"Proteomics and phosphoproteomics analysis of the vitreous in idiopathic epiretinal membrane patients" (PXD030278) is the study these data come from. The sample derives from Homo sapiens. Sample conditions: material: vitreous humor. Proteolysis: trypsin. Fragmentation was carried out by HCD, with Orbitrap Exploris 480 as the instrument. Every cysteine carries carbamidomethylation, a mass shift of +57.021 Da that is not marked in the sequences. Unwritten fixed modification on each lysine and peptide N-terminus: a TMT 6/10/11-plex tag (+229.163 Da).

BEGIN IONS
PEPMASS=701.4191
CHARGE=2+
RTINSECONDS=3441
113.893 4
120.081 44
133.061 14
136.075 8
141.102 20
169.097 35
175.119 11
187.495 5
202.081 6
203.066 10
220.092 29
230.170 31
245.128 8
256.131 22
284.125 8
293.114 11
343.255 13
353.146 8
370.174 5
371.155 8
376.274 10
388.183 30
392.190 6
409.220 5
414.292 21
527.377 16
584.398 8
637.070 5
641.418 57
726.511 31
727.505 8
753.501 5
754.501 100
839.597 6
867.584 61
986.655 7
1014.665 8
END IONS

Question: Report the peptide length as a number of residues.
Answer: Residues: 12.

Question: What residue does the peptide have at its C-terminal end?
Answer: Asparagine, written N.

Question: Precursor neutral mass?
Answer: Multiplying (m/z − 1.00728) by 2 gives a neutral mass of 1400.824 Da.

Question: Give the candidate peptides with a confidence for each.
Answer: IALGGLLFPASN (near certain, 99%)

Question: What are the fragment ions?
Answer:
120.081 → immonium F
133.061 → y1
141.102 → int PA-28
169.097 → int PA
202.081 → y2-18
203.066 → y2-17
220.092 → y2
230.170 → tag ion
245.128 → int FP
256.131 → int PAS
343.255 → b1
370.174 → y4-18
371.155 → y4-17
388.183 → y4
414.292 → b2
527.377 → b3
584.398 → b4
641.418 → b5
726.511 → a6
754.501 → b6
839.597 → a7
867.584 → b7
986.655 → a8
1014.665 → b8

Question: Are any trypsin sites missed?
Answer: Missed cleavages: none.

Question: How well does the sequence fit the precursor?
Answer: We calculate m/z 701.4188, so the error is +0.4 ppm.

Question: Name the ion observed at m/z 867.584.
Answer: The peak at m/z 867.584 is b7: the first 7 residues (IALGGLL), charge 1+.

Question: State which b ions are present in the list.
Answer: b1, b2, b3, b4, b5, b6, b7 and b8.